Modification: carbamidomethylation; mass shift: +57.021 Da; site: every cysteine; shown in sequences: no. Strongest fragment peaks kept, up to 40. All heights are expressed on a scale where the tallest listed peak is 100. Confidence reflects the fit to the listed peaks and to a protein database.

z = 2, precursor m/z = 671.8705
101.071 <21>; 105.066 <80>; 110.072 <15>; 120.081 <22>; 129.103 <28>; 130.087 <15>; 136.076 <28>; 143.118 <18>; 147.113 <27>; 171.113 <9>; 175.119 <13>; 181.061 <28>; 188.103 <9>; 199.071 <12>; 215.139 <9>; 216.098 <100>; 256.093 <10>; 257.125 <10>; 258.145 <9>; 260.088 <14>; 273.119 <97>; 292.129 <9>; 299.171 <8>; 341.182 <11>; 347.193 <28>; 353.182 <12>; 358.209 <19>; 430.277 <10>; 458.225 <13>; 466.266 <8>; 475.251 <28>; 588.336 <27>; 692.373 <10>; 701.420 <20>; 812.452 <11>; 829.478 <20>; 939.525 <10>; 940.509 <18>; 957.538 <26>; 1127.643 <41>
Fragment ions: [(147.113, "y(1)"), (347.193, "y(3)"), (475.251, "y(4)"), (588.336, "y(5)"), (701.420, "y(6)"), (829.478, "y(7)"), (957.538, "y(8)"), (1127.643, "y(10)"), (216.098, "b(2)"), (273.119, "b(3)"), (129.103, "y(1)-H2O"), (130.087, "y(1)-NH3"), (258.145, "y(2)-H2O"), (458.225, "y(4)-NH3"), (812.452, "y(7)-NH3"), (939.525, "y(8)-H2O"), (940.509, "y(8)-NH3"), (199.071, "b(2)-NH3"), (256.093, "b(3)-NH3"), (188.103, "a(2)"), (143.118, "internal GI-CO"), (171.113, "internal GI"), (257.125, "internal QQ"), (299.171, "internal QGI"), (101.071, "imm(Q)")]
Sequences that fit:
- SQGIQQLLQAEK | 99%
Chemical formula: C57H99N17O20; Precursor error: +0.9 ppm; Share of listed intensity explained: 68%; Bonds covered: 9 of 11; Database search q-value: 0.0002; Measured neutral mass: 1341.726 Da; Order not fixed by the main ion series: S1-Q2, A10-E11

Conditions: Digestion: trypsin. Instrument | Q Exactive.